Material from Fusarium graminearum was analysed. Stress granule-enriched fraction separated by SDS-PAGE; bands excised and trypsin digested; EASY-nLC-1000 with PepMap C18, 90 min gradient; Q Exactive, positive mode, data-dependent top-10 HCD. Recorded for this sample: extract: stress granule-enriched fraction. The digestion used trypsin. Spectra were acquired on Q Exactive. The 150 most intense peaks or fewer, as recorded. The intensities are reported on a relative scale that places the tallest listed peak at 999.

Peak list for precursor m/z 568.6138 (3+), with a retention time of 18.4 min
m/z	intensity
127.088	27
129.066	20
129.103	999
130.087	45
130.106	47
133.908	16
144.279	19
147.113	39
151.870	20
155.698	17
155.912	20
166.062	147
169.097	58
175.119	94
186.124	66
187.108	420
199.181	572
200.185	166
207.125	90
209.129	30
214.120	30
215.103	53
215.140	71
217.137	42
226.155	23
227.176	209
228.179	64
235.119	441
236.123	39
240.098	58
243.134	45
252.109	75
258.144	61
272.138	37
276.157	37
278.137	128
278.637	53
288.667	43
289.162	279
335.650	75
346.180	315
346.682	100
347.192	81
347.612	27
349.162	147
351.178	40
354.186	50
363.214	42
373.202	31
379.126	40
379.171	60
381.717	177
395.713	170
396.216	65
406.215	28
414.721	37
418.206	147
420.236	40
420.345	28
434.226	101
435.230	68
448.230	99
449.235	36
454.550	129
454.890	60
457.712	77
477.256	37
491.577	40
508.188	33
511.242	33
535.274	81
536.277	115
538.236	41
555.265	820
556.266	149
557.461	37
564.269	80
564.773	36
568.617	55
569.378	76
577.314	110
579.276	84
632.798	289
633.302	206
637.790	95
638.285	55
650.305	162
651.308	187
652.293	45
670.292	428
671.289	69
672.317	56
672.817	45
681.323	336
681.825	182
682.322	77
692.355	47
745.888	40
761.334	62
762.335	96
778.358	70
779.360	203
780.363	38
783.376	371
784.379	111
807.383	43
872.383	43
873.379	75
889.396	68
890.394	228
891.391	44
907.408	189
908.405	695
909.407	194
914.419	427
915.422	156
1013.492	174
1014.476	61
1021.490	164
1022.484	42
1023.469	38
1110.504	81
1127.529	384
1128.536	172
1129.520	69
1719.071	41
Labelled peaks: y1+ (175.119); y2+ (289.162); y3+ (418.206); y4+ (555.265); y4++ (278.137); y5+ (670.292); y5++ (335.650); y6+ (783.376); y7+ (914.419); y7++ (457.712); y8+ (1013.492); y9+ (1127.529); y9++ (564.269); y10++ (632.798); y11++ (681.323); y11+++ (454.550); b2+ (215.103); b5+ (577.314); b6++ (346.180); b7++ (395.713); y2-NH3+ (272.138); y4-NH3+ (538.236); y9-NH3+ (1110.504); y11-H2O++ (672.317); a2+ (187.108); prec+++ (568.617); internal-NV-CO (186.124); internal-PH-CO (207.125); internal-NV (214.120); internal-KP (226.155); internal-PH (235.119); internal-HN (252.109); internal-PHN (349.162); internal-HNV (351.178); internal-KPH (363.214); internal-PHNV (448.230); internal-KPHN (477.256); internal-PHNVM (579.276); internal-PHNVMI (692.355); internal-PH isotope (236.123); y4++ isotope (278.637); b6++ isotope (346.682); b7++ isotope (396.216); internal-PHNV isotope (449.235); y4+ isotope (556.266); y9++ isotope (564.773); y10++ isotope (633.302); y11-H2O++ isotope (672.817); y11++ isotope (681.825); y11++ 2nd isotope (682.322); y6+ isotope (784.379); y7+ isotope (915.422); y9+ isotope (1128.536)
Shortlist: {"DVKPHNVMIDHENR": 0.99}
Elemental formula: C71H114N24O23S | Calculated monoisotopic mass: 1702.8209 Da | Mass error: -0.8 ppm | Matched intensity: 53% | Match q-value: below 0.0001
Likely also present: LLEQDTSAEK [z=2] - y1+ (147.113); b2+ (227.176); y2+ (276.157); y3+ (347.192); y4+ (434.226); y5+ (535.274); y6+ (650.305); y7+ (778.358); y8+ (907.408)